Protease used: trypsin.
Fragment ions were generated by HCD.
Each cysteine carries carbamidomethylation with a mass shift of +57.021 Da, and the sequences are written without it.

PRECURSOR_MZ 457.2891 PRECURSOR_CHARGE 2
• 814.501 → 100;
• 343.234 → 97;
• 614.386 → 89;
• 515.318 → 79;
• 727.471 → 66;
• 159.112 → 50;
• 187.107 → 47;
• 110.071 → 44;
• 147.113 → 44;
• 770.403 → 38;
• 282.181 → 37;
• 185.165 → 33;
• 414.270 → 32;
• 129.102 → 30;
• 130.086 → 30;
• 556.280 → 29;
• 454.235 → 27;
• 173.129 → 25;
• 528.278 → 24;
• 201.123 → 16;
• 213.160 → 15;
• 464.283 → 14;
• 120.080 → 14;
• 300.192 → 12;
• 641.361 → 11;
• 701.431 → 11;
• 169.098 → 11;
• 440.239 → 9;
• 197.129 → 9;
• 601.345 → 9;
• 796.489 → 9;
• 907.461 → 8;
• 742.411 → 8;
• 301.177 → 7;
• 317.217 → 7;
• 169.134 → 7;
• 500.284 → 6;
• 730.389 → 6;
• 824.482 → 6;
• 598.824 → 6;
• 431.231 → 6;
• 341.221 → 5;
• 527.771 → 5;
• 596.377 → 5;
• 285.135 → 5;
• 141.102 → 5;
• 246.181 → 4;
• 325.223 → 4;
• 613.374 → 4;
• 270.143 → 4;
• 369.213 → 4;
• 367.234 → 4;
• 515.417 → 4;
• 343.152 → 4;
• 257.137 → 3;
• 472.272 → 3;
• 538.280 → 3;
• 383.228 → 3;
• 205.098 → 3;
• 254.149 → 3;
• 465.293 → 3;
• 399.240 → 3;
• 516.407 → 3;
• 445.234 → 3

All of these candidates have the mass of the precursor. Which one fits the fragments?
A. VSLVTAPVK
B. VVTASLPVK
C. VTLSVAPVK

VSLVTAPVK, listed as A.

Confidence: 0.99
Explained peaks:
129.102,y1-H2O+
130.086,y1-NH3+
147.113,y1+
159.112,a2+
169.098,b2-H2O+
169.134,int. PV-CO
173.129,int. SL-CO
185.165,int. LV-CO
187.107,b2+
197.129,int. PV
201.123,int. SL
213.160,int. LV
246.181,y2+
270.143,int. TAP
282.181,b3-H2O+
300.192,b3+
325.223,y3-H2O+
343.234,y3+
369.213,int. VTAP
399.240,y8-NH3++
414.270,y4+
515.318,y5+
596.377,y6-H2O+
614.386,y6+
727.471,y7+
796.489,y8-H2O+
814.501,y8+
Probable second peptide in the scan: IREEIEHFGIK (3+, m/z 457.59): y3+ 317.217, y4+ 464.283, b4+ 528.278, y5+ 601.345, b5+ 641.361, y6+ 730.389, b6+ 770.403, b7+ 907.461